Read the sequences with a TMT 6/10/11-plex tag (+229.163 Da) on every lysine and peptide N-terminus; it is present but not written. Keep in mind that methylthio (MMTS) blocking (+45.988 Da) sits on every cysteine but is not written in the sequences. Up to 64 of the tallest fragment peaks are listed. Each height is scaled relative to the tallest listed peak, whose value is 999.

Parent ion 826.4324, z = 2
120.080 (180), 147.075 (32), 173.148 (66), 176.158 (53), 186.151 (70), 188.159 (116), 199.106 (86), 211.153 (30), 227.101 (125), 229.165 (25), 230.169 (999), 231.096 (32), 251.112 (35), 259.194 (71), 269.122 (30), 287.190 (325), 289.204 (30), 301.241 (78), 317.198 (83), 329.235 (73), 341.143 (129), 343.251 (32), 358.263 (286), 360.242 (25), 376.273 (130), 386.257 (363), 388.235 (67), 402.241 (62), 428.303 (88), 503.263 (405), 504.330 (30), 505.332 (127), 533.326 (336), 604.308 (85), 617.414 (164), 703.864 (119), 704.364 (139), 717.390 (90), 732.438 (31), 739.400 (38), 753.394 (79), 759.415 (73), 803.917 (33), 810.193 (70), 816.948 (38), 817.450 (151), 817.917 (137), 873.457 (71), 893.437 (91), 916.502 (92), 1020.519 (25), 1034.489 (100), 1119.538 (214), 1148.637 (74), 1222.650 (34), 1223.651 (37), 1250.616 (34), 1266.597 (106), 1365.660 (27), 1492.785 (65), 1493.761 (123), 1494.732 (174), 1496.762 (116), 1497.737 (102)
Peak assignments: 147.075: y1+ +Q, 402.241: y3+ +RV, 893.437: y7+, 1119.538: y9+ +PE, 1266.597: y10+ +F, 1365.660: y11+ +V, 287.190: b1+ +G, 386.257: b2+ +V, 533.326: b3+ +F, 759.415: b5+ +PE, 873.457: b6+ +N, 1020.519: b7+ +F, 1250.616: b9+ +TE, 703.864: b10++ +R, 753.394: b11++ +V, 259.194: a1+, 358.263: a2+, 505.332: a3+, 817.917: parent-NH3++, 341.143: int PEN, 120.080: Imm-F, 230.169: tag ion, 704.364: b10++ isotope
Potential peptides: {"GVFPENFTERVQ": "high, 99%"}
Modified residues: only the fixed ones
Formula: C72[13C]4H115N18[15N]O22
Precursor mass error: -4.0 ppm
Matched intensity: 55%
Bonds covered: 9 of 11
Order taken from the database: P4-E5, T8-E9

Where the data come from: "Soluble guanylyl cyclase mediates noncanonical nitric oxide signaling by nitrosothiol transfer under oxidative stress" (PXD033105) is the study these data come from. Species in the dataset: Mus musculus and Rattus norvegicus. Digestion protease: trypsin. These spectra were measured on Q Exactive HF.